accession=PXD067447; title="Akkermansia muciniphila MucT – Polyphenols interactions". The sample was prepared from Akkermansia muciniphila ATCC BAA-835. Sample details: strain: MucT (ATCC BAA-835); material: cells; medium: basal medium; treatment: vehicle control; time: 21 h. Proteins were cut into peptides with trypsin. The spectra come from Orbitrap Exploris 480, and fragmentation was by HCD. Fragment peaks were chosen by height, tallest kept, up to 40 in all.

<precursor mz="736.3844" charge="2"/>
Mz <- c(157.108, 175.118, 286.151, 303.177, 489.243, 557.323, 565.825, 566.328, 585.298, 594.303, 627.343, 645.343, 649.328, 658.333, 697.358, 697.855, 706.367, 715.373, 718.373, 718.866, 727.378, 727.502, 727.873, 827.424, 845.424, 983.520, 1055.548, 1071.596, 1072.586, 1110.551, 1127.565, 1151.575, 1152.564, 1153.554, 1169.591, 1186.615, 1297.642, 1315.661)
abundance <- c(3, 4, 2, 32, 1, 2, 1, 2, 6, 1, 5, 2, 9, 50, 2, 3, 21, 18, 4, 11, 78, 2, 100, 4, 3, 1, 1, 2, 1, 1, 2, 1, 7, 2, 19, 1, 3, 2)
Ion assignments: 175.118 (y1) | 303.177 (y2) | 489.243 (y4) | 645.343 (y5) | 845.424 (y7) | 1186.615 (y10) | 1315.661 (y11) | 658.333 (y11 2+) | 286.151 (b2) | 627.343 (b5) | 827.424 (b7) | 983.520 (b8) | 1169.591 (b10) | 585.298 (b10 2+) | 1297.642 (b11) | 649.328 (b11 2+) | 157.108 (y1-H2O) | 1151.575 (b10-H2O) | 1152.564 (b10-NH3) | 727.378 (precursor-H2O 2+) | 727.873 (precursor-NH3 2+)
Candidate: REVIEAERADQR [near certain, 99%]
Modifications: none | Monoisotopic mass: 1470.7539 Da | Error: +0.2 ppm | Explained intensity: 82% | Protein's organism: Akkermansia muciniphila